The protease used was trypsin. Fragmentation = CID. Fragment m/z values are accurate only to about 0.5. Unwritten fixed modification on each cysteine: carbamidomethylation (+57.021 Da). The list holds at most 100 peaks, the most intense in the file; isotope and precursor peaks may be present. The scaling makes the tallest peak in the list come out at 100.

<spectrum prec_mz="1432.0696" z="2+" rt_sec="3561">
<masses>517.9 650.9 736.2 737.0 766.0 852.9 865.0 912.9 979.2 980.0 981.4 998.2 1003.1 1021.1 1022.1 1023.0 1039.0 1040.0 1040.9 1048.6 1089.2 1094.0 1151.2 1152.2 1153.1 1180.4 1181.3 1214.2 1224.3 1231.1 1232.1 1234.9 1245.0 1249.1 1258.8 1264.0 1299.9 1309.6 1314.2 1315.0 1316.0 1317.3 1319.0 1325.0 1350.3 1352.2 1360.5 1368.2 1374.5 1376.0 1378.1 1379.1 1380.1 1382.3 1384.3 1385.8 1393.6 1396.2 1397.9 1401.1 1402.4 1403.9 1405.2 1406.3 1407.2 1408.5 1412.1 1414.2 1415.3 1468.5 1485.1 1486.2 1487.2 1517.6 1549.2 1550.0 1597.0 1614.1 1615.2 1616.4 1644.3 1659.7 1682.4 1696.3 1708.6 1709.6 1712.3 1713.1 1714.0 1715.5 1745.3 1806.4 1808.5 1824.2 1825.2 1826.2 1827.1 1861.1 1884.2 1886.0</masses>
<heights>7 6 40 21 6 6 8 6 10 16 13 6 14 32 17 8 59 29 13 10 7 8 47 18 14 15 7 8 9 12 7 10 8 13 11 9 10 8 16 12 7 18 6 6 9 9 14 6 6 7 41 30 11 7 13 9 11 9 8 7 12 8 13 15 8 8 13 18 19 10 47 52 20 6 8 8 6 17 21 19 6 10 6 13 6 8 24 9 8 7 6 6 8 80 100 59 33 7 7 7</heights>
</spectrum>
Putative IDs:
1) DDTGDFDSGEPLEGNYGDNEPDDYVK [99%]
Chemical formula: C120H167N29O53
Calculated mass: 2862.1264 Da
Explained intensity: 40%
Bond coverage: 14 of 25
Precursor neutral mass: 2862.125 Da
Order not fixed by the main ion series: D2-D5, G9-E10, P11-L12, G14-N15, P21-K26
Explained peaks:
m/z 1039.0: b10
m/z 1486.2: y13 M+1
m/z 1485.1: y13
m/z 1151.2: y10
m/z 1378.1: b13
m/z 736.2: y6
m/z 1021.1: b10-H2O
m/z 1379.1: b13 M+1
m/z 1040.0: b10 M+1
m/z 1712.3: b16
m/z 737.0: y6 M+1
m/z 1152.2: y10 M+1
m/z 1022.1: b10-H2O M+1
m/z 1314.2: y11
m/z 1180.4: y21++
m/z 1249.1: b12
m/z 1231.1: b12-H2O
m/z 979.2: y8
m/z 1713.1: b16 M+1
m/z 1549.2: b15
m/z 1094.0: y9
m/z 1550.0: b15 M+1
m/z 865.0: y7
m/z 1884.2: b18
m/z 1232.1: b12-H2O M+1
m/z 766.0: b7
m/z 912.9: y16++
m/z 650.9: b6
m/z 1806.4: y16-H2O
m/z 852.9: b8
m/z 1374.5: y25++